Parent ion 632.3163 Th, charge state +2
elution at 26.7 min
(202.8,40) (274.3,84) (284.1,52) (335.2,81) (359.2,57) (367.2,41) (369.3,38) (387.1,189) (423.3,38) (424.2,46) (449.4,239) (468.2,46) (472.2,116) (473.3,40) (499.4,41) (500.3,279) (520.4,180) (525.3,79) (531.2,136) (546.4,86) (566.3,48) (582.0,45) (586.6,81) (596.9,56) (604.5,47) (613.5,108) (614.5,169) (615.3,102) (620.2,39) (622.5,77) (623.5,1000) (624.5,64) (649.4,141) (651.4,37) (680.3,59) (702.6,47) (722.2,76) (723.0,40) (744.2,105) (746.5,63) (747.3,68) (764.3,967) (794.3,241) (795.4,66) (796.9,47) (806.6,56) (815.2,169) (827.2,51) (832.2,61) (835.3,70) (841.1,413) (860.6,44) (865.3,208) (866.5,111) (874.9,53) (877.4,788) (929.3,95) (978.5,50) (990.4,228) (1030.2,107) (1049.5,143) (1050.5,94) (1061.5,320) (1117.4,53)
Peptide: AMALLDEANTSK 99%
Molecular formula: C52H90N14O20S
Backbone bonds with an ion: 10 of 11
Species: Anaerotignum neopropionicum
Observed mass: 1262.618 Da
Order taken from the database: T10-S11
Fragment assignments:
335.2: y3
449.4: y4
520.4: y5
649.4: y6
764.3: y7
877.4: y8
990.4: y9
1061.5: y10
531.2: y10++
596.9: y11++
274.3: b3
387.1: b4
500.3: b5
744.2: b7
815.2: b8
929.3: b9
1117.4: b11
747.3: y7-NH3
369.3: b4-H2O
359.2: a4
472.2: a5
623.5: parent-H2O++

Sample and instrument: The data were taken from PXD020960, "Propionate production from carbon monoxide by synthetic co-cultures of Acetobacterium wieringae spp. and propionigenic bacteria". The study's record names Acetobacterium wieringae and Anaerotignum neopropionicum DSM 3847. Sample conditions: strain: Acetobacterium wieringae strain JM + Anaerotignum neopropionicum DSM 3847; material: cell pellet; treatment: carbon monoxide with 20 mM acetate; medium: basal medium with 1 mM formate, 0.1 g/L yeast extract, 20 mM acetate, CO/N2/CO2 (50:30:20) headspace; time: day 15; extract: SDS lysate, in-gel trypsin digest; fraction: gel slice 1. The enzyme used for digestion was trypsin. For these measurements the instrument was LTQ Orbitrap and fragmentation was done by CID. Low-resolution MS/MS; allow 0.5 m/z on fragment masses.